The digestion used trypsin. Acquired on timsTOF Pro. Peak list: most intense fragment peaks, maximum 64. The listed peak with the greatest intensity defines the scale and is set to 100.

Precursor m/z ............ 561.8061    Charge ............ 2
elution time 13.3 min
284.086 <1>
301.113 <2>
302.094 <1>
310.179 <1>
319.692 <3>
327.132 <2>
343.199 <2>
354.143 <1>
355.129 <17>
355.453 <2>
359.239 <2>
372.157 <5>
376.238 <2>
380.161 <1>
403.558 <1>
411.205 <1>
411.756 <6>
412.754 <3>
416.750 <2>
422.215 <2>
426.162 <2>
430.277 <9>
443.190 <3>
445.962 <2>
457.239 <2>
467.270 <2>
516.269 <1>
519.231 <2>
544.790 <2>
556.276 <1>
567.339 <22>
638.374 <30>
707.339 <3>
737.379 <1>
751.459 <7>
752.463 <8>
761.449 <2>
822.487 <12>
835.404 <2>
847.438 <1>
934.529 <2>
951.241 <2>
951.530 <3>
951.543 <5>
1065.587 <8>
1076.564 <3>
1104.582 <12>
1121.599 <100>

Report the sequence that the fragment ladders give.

Precursor m/z = 561.8061, charge = 2+, neutral mass = 1121.598 Da.

Reading from the C-terminal end, the y series starts at water plus a proton (19.018):
y ion 359.239: +340.221 = a gap, not read here
y ion 430.277: +71.038 = A
y ion 567.339: +137.062 = H
y ion 638.374: +71.035 = A
y ion 751.459: +113.085 = L/I
y ion 822.487: +71.028 = A
y ion 951.543: +129.056 = E
y ion 1065.587: +114.044 = N
Beyond the last y ion, up to the whole peptide (MH+): 57.02 = G

In the b series, reading runs from the N-terminus and begins at a proton (1.007):
b ion 301.113: +300.106 = a gap (could be H + Y, or N + W, in either order)
b ion 372.157: +71.044 = A
b ion 556.276: +184.119 = a gap (could be A + L/I, in either order)
b ion 835.404: +279.128 = a gap, not read here
Beyond the last b ion, up to the whole peptide (MH+, less water): 269.19 = a gap (could be L/I + R, in either order)

The complement of y 359.239 lies 71.03 from b 835.404: A

So far the sequence reads GNEALAHAA<269.19>, with masses in place of the unread parts. Leu and Ile weigh the same, so both are written L.

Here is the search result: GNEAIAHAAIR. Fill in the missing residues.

269.19 Da is IR, whose residues add up to 269.185.
The whole peptide comes to 1121.594 Da, against 1121.598 measured.

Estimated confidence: 0.99
Peak identities:
ion	m/z
y6	638.374
y5	567.339
b4-NH3	355.129
y8	822.487
y4	430.277
y10	1065.587
y7	751.459
y8++	411.756
b4	372.157
y9	951.543
y6++	319.692
y9-H2O++	467.270
b3	301.113
y7++	376.238
y3	359.239
b9	835.404
y9-NH3	934.529
b3-NH3	284.086
b6	556.276
b4-H2O	354.143